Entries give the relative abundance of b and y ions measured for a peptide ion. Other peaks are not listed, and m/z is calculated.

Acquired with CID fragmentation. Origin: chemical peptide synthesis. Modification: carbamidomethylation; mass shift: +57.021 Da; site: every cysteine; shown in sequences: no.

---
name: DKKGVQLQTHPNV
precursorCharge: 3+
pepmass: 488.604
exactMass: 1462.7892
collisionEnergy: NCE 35
mz_array: [186.616, 215.126, 232.129, 244.129, 284.148, 329.182, 348.177, 372.224, 385.232, 404.719, 429.246, 449.261, 466.241, 468.749, 528.314, 546.793, 567.289, 568.315, 610.841, 616.841, 656.373, 673.862, 674.888, 695.347, 769.457, 808.431]
intensity_array: [211, 211, 421, 211, 211, 6526, 211, 211, 526, 316, 421, 7996, 316, 737, 526, 526, 1999, 10000, 1999, 631, 526, 2526, 842, 1579, 211, 1368]
ann: ["b3++", "b4++", "y2", "b2", "y5++", "y3", "y6++", "b3", "b7++", "y7++", "b4", "b8++", "y4", "y8++", "b5", "y10++", "y5", "b10++", "y11++", "b11++", "b6", "b12++", "y12++", "y6", "b7", "y7"]

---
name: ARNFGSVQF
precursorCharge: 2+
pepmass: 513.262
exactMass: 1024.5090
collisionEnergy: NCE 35
mz_array: [166.086, 228.146, 294.145, 342.188, 366.693, 393.213, 430.722, 480.245, 489.257, 537.267, 546.278, 633.310, 684.335, 732.379, 798.378, 860.437]
intensity_array: [1100, 600, 2200, 300, 1300, 600, 10000, 300, 700, 300, 700, 1700, 300, 5498, 200, 3501]
ann: ["y1", "b2", "y2", "b3", "b7++", "y3", "b8++", "y4", "b4", "y5", "b5", "b6", "y6", "b7", "y7", "b8"]

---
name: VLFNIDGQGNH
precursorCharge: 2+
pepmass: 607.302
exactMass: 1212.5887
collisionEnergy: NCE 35
mz_array: [213.160, 270.120, 327.141, 360.228, 427.691, 455.200, 474.271, 501.225, 512.221, 557.767, 587.355, 627.248, 702.382, 740.332, 759.404, 854.375, 887.462, 944.484, 1001.444, 1058.526, 1114.528]
intensity_array: [1500, 200, 1200, 1000, 100, 600, 1400, 8901, 3501, 5801, 3899, 10000, 2200, 2600, 100, 3701, 900, 100, 6201, 100, 100]
ann: ["b2", "y2", "y3", "b3", "y8++", "y4", "b4", "y9++", "y5", "y10++", "b5", "y6", "b6", "y7", "b7", "y8", "b8", "b9", "y9", "b10", "y10"]

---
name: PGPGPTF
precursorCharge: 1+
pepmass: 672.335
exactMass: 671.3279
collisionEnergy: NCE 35
mz_array: [267.134, 309.156, 364.187, 406.208, 421.208, 507.256, 518.261, 575.282]
intensity_array: [100, 700, 1300, 200, 300, 600, 10000, 1899]
ann: ["y2", "b4", "y3", "b5", "y4", "b6", "y5", "y6"]

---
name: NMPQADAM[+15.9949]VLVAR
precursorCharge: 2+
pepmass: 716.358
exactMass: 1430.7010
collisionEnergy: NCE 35
mz_array: [246.091, 345.224, 458.309, 593.816, 659.336, 775.449, 890.476, 961.514, 1087.491, 1186.559]
intensity_array: [200, 300, 200, 10000, 200, 200, 300, 300, 200, 1000]
ann: ["b2", "y3", "y4", "y11++", "y12++", "y7", "y8", "y9", "b10", "b11"]

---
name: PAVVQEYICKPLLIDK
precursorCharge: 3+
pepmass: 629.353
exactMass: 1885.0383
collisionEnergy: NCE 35
mz_array: [244.658, 262.140, 268.166, 349.726, 367.234, 375.224, 413.773, 488.308, 493.789, 495.293, 550.331, 594.808, 601.392, 643.334, 696.384, 698.445, 699.876, 756.418, 760.413, 787.398, 809.947, 812.960, 826.540, 859.482, 870.474, 895.000, 900.483, 986.570, 1060.513, 1099.654, 1262.718]
intensity_array: [200, 400, 1100, 200, 600, 200, 400, 400, 800, 400, 900, 900, 1400, 400, 1100, 2200, 1100, 400, 2800, 1300, 6001, 700, 700, 10000, 800, 4299, 700, 700, 200, 200, 100]
ann: ["y4++", "y2", "b3", "y6++", "b4", "y3", "y7++", "y4", "y8++", "b5", "y9++", "b10++", "y5", "b11++", "y11++", "y6", "b12++", "b13++", "y12++", "b7", "y13++", "b14++", "y7", "y14++", "b15++", "y15++", "b8", "y8", "b9", "y9", "y10"]

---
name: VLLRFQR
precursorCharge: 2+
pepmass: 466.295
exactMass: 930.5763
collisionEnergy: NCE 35
mz_array: [175.119, 213.160, 303.178, 326.244, 360.219, 416.761, 450.246, 482.345, 606.347, 629.413, 719.431, 757.472]
intensity_array: [5557, 4443, 1482, 555, 2222, 2407, 6851, 2407, 370, 1296, 926, 10000]
ann: ["y1", "b2", "y2", "b3", "y5++", "y6++", "y3", "b4", "y4", "b5", "y5", "b6"]

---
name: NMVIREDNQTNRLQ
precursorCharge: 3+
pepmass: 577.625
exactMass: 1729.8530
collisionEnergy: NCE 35
mz_array: [246.091, 260.160, 345.159, 380.209, 416.262, 429.711, 437.230, 458.243, 486.732, 494.744, 530.305, 550.761, 559.265, 601.285, 614.344, 631.352, 637.316, 693.858, 736.357, 743.387, 792.899, 808.912, 858.414]
intensity_array: [900, 100, 1400, 100, 100, 200, 200, 300, 200, 500, 500, 1100, 3701, 300, 100, 700, 900, 5601, 800, 10000, 1100, 400, 200]
ann: ["b2", "y2", "b3", "y6++", "y3", "b7++", "y7++", "b4", "b8++", "y8++", "y4", "b9++", "y9++", "b10++", "b5", "y5", "y10++", "y11++", "b12++", "b6", "b13++", "y13++", "b7"]

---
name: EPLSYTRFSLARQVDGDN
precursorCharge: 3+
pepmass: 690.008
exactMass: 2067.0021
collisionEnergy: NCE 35
mz_array: [305.109, 402.186, 420.136, 519.205, 537.762, 597.811, 611.297, 633.330, 647.263, 739.871, 803.364, 821.403, 824.944, 847.431, 864.919, 874.401, 882.457, 910.968, 921.461, 968.482, 969.987, 987.485]
intensity_array: [1578, 2632, 4736, 1578, 526, 526, 1053, 1053, 2106, 3157, 4211, 4211, 1578, 1053, 3684, 10000, 3684, 1053, 2106, 4736, 1578, 1053]
ann: ["y3", "y7++", "y4", "y5", "y10++", "b10++", "y11++", "b11++", "y6", "y13++", "y7", "y14++", "b14++", "b7", "y15++", "y8", "b15++", "b16++", "y16++", "b17++", "y17++", "y9"]

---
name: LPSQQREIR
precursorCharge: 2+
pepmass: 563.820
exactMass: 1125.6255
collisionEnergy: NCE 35
mz_array: [175.119, 211.144, 288.203, 415.236, 417.246, 420.222, 426.235, 458.752, 476.764, 507.278, 554.293, 701.405, 710.394, 839.437, 916.496, 952.521]
intensity_array: [1000, 200, 8101, 300, 500, 400, 100, 1200, 200, 1600, 4600, 100, 800, 10000, 200, 1899]
ann: ["y1", "b2", "y2", "y6++", "y3", "b7++", "b4", "y7++", "b8++", "y8++", "b5", "y5", "b6", "b7", "y7", "b8"]

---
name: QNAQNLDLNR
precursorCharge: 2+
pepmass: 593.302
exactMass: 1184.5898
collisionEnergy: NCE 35
mz_array: [175.119, 243.109, 289.162, 314.146, 402.246, 436.733, 442.204, 472.251, 517.273, 529.273, 556.247, 630.357, 669.331, 744.400, 784.358, 872.458, 897.442, 943.496]
intensity_array: [244, 732, 2439, 1219, 3901, 975, 732, 975, 10000, 488, 244, 3901, 488, 6099, 975, 1708, 244, 2439]
ann: ["y1", "b2", "y2", "b3", "y3", "y7++", "b4", "y8++", "y4", "y9++", "b5", "y5", "b6", "y6", "b7", "y7", "b8", "y8"]